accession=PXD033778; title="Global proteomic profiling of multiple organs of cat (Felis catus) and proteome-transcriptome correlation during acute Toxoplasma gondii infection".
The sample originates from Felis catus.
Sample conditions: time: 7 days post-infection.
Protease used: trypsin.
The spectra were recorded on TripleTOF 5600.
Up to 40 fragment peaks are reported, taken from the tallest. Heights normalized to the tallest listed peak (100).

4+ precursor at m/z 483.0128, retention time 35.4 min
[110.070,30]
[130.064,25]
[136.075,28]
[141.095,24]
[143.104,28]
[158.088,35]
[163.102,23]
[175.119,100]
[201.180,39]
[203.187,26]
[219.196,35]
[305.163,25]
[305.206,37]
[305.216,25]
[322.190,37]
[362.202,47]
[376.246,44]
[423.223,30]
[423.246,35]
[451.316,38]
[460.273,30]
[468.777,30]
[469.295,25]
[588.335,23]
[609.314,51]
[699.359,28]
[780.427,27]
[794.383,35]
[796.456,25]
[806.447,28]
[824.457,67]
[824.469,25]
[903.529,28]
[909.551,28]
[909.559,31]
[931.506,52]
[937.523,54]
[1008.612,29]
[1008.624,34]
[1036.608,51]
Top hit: [iTRAQ8plex]-FRDTIVVNAGETFR (firm)
PTMs: an iTRAQ 8-plex tag on the N-terminus
Molecular formula: C79[13C]7H137N24[15N]O25
Organism: Felis catus
Observed mass: 1928.022 Da
Matched peaks: 175.119 -> y1; 305.163 -> y2-NH3; 322.190 -> y2; 362.202 -> b3++; 460.273 -> b5-H2O++; 794.383 -> y7; 796.456 -> a4; 806.447 -> b4-H2O; 824.457 -> b4; 909.551 -> a5; 937.523 -> b5; 1008.612 -> a6; 1036.608 -> b6